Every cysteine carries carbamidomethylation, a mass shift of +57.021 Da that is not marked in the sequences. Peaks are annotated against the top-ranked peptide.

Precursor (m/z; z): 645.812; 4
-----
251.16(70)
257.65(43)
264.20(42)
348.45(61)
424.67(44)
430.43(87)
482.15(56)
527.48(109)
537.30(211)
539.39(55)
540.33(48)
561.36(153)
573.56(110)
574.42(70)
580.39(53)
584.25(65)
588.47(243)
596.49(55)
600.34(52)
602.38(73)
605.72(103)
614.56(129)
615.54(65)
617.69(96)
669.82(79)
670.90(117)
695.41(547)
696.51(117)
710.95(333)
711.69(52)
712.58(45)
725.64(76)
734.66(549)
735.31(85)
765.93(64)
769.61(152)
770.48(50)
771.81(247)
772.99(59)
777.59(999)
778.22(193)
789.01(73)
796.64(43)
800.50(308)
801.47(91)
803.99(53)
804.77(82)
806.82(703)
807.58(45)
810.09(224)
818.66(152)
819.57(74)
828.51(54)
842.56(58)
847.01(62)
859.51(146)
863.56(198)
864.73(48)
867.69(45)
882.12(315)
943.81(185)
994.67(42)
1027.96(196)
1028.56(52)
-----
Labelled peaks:
430.43 → y4
527.48 → y5
695.41 → y7
863.56 → y9
769.61 → y15++
537.30 → y16+++
882.12 → y18++
588.47 → y18+++
710.95 → y21+++
734.66 → y22+++
777.59 → y23+++
806.82 → y24+++
251.16 → b2
818.66 → b7
859.51 → b16++
573.56 → b16+++
605.72 → b17+++
943.81 → b18++
1027.96 → b20++
580.39 → y6-H2O
800.50 → b7-H2O
696.51 → y7 13C
801.47 → b7-H2O 13C
819.57 → b7 13C
864.73 → y9 13C
Rank 1: YSEATEHPGAPPSHQQPAPAPPSAR
Estimated confidence: high, 99%
Modified residues: none
Formula: C112H166N34O37
Backbone bonds with an ion: 12 of 24
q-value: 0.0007
Source protein: Microtubule associated protein 6 (MAP6, E1B919)
Order not shown by the fragments: T5-H7, P8-G9, P11-Q16, P19-A20, P22-R25

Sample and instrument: Sample species: Bos taurus. The sample: material: brain cortex; health: healthy; treatment: aged (16-24 years). Enzyme: trypsin. MS/MS on LTQ Orbitrap, fragmentation by CID. Low-resolution MS/MS; allow 0.5 m/z on fragment masses.